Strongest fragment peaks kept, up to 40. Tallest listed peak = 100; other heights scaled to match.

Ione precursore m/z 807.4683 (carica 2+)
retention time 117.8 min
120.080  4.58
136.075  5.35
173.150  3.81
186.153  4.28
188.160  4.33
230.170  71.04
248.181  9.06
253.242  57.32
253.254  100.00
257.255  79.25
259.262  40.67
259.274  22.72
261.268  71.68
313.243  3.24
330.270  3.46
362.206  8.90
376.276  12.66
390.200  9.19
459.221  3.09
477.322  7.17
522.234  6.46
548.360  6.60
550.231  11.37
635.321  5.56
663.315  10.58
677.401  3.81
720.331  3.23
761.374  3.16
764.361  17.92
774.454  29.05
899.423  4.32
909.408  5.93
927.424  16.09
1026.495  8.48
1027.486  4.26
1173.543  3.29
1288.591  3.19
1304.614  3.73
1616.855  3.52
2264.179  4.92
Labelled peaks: y_1 = 376.276, y_2 = 477.322, immonium F = 120.080, immonium Y = 136.075, cleaved tag = 230.170
Possible sequences:
1. [+229.1629]-SVYTFNPVTK[+229.1629] - 60%
2. none of these - 40%
Precursor neutral mass: 1612.922 Da

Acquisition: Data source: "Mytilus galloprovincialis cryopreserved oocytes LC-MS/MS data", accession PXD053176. Organism(s): Mytilus galloprovincialis. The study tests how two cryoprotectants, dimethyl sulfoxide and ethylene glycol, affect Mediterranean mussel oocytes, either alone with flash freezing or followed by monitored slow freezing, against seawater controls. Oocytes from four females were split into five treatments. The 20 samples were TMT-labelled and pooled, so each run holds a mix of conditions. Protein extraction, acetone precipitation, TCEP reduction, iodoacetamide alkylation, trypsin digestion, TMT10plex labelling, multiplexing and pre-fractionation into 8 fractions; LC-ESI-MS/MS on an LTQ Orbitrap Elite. The sample: material: oocytes; multiplexed conditions: seawater control, DMSO 1.5 M, ethylene glycol 1.5 M, each cryoprotectant with flash freezing or monitored slow freezing; fraction: 7. enzyme=trypsin. Recorded on LTQ Orbitrap Elite.